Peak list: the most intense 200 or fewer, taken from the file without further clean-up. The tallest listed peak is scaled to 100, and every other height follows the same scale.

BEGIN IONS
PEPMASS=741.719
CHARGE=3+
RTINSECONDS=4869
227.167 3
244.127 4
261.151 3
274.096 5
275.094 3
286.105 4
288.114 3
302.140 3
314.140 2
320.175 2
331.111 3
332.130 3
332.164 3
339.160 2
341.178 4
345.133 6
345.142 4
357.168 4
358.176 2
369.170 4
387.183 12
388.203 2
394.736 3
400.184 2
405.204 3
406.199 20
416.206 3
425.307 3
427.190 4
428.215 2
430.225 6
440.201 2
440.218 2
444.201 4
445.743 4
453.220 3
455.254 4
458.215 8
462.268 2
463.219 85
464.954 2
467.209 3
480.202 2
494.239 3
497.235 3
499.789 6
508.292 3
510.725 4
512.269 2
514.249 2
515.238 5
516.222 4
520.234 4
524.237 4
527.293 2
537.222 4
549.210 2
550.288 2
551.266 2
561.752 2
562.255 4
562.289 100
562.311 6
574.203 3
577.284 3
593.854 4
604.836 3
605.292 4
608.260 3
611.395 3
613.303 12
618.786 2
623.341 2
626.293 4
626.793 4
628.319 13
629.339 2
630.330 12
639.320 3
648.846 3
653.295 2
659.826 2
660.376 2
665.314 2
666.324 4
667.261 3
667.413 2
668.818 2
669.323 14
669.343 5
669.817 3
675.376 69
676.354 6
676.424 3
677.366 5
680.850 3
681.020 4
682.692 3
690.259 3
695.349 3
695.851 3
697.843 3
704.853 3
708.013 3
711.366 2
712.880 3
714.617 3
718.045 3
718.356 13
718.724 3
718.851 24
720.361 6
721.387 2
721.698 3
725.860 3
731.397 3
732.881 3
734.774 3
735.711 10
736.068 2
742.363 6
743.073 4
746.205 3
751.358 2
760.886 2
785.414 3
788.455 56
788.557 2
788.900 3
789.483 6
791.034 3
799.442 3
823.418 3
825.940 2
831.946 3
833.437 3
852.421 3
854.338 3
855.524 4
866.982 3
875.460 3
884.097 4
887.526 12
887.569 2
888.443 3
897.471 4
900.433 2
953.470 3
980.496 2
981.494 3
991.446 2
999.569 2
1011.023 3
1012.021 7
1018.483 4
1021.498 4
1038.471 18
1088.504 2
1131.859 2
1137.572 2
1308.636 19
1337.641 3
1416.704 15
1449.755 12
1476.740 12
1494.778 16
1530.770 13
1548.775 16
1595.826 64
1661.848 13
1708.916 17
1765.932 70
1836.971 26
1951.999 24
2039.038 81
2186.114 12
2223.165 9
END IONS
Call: ALSDAGITASELGQVLLVGGSSR + a sodium ion in place of a proton (+21.982 Da) (site open)
Conf.: highly likely, 90%
Also possible: n/a
Peak labels: y_4 (406.199) | y_5 +G (463.219) | y_6 +V (562.289) | y_7 +L (675.376) | y_8 +L (788.455) | y_8++ (394.736) | y_9 +V (887.526) | y_10++ +Q (508.292) | y_15 (1494.778) | y_16 +T (1595.826) | y_17 +I (1708.916) | y_18 +G (1765.932) | y_19 +A (1836.971) | y_20 +D (1951.999) | y_21 +S (2039.038) | y_22+++ +L (718.045) | b_4 (387.183) | b_5 +A (458.215) | b_6 +G (515.238) | b_7 +I (628.319) | b_11 (1038.471) | b_16 (1548.775) | b_17 +L (1661.848) | y_10-NH3++ (499.789) | y_15-H2O (1476.740) | y_21-H2O++ (1011.023) | b_4-H2O (369.170) | b_5-H2O (440.218) | b_6-H2O (497.235) | b_8-H2O (711.366) | b_16-H2O (1530.770) | a_5 (430.225) | precursor-H2O+++ (735.711) | int(VLLV) (425.307)

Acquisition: Enzyme: trypsin.